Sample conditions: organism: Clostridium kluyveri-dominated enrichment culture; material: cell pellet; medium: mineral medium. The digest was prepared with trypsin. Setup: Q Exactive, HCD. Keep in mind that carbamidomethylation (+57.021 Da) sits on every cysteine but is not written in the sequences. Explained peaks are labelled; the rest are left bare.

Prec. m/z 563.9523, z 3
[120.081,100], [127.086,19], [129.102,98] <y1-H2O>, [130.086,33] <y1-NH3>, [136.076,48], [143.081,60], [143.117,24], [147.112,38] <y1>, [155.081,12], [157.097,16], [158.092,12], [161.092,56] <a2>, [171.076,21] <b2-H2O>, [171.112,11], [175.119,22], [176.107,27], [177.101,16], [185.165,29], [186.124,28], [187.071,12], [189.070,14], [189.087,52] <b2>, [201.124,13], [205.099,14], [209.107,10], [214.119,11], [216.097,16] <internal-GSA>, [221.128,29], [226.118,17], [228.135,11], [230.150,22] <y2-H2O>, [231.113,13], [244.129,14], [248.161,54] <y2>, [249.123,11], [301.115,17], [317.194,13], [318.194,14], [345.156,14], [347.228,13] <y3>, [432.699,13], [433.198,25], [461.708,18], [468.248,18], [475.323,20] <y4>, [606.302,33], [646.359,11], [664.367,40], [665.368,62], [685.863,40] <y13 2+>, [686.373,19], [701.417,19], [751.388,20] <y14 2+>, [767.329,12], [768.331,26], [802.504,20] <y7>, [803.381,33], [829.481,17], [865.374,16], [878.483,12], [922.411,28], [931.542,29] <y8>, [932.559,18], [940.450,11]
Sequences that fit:
1. STMGSASHELVDKVTK 99%
Mods: none | Calculated monoisotopic mass: 1688.8403 Da | Precursor mass error: -3.1 ppm | Matched intensity: 33% | Cleavages seen: 8 of 15 | Observed mass: 1688.835 Da | Residues whose order the peaks leave open: S1-T2, G4-H8, L10-D12